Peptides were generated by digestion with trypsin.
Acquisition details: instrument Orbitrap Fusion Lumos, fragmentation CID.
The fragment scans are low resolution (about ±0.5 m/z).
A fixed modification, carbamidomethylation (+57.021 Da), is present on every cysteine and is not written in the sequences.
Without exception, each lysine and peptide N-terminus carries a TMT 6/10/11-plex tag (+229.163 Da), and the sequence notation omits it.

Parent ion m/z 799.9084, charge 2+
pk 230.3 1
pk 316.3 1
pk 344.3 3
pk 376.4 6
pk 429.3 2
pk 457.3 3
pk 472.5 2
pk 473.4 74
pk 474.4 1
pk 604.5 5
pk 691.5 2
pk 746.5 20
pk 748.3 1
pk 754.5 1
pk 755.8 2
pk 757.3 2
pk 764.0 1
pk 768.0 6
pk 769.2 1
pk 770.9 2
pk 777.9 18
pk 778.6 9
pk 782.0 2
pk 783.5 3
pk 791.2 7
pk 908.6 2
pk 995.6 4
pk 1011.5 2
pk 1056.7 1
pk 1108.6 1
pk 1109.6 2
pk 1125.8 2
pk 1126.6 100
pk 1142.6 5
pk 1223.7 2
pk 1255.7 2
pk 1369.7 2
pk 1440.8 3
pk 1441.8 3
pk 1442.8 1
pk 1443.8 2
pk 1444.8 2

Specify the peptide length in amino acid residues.
Residues: 9.

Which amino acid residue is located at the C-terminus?
That is lysine (K).

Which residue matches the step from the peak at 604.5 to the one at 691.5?
The residue matching the gap of 87.0 is serine (S), residue mass 87.0.

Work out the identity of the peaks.
- 376.4: y1 +K
- 473.4: y2 +P
- 995.6: y6
- 1142.6: y7 +F
- 344.3: b1 +N
- 457.3: b2 +I
- 604.5: b3 +F
- 691.5: b4 +S
- 1011.5: b6 +CC
- 1126.6: b7 +D
- 1108.6: b7-H2O
- 1109.6: b7-NH3
- 316.3: a1
- 791.2: parent-H2O(2+)
- 474.4: y2+i

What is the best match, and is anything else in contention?
1. NIFSCCDPK (confidence 0.99)

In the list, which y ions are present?
y1, y2, y6 and y7.

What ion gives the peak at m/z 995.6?
The identity of the m/z 995.6 peak is y6: the last 6 residues (SCCDPK), charge 1+.

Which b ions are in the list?
b1, b2, b3, b4, b6 and b7.